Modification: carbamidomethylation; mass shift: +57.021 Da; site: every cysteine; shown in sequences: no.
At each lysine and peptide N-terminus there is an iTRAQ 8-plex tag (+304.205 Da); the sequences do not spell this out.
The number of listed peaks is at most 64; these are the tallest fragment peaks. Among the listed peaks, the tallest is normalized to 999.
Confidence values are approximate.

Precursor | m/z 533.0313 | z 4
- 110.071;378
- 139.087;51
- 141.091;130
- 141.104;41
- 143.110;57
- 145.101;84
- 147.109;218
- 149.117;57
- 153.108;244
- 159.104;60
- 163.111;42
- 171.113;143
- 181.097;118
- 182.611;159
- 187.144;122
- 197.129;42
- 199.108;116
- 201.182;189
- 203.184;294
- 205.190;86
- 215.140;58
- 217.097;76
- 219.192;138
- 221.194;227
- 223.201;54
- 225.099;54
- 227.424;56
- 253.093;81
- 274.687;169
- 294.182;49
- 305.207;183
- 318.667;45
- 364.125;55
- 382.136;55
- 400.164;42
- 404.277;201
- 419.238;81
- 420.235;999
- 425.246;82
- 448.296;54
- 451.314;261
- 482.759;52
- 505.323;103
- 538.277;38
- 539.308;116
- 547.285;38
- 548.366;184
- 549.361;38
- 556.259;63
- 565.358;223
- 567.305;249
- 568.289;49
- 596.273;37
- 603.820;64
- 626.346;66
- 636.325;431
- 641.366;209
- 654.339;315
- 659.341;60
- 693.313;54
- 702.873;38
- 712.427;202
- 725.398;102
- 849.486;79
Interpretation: DFSAPTLEDHFNK
Estimated probability: 99%
Elemental formula: C82[13C]14H145N23[15N]2O29
Theoretical neutral mass: 2128.1050 Da
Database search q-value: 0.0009
From protein: Microfibril associated protein 1 (MFAP1, A0A452EIU8)
Precursor neutral mass: 2128.096 Da
Residues whose order the peaks leave open: P5-T6
Matched peaks: b1+ at 420.24, b3-H2O+ at 636.33, H immonium at 110.07, b3+ at 654.34, y1+ at 451.31, b2+ at 567.31, y2+ at 565.36, y3+ at 712.43, int PT-CO at 171.11, int TL-CO at 187.14, int PT-H2O at 181.10, a2+ at 539.31, int PT at 199.11, y4++ at 425.25, int DH at 253.09, y4+ at 849.49, a3+ at 626.35, y7++ at 603.82, int PTLED at 556.26, int TL at 215.14, int EDH at 382.14, int EDH-H2O at 364.13, int DH-CO at 225.10, int PTLEDH at 693.31, y5++ at 482.76, int TL-H2O at 197.13, y6-H2O++ at 538.28, y9++ at 702.87, y6++ at 547.29

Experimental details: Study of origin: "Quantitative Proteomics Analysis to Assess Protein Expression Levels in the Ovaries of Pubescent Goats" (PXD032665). This sample is of Capra hircus origin. Sample conditions: strain: Anhui white goat; material: ovary; itraq mix: prepubertal and pubertal ovaries. Protein cleavage by trypsin. The mass spectrometer was Q Exactive HF.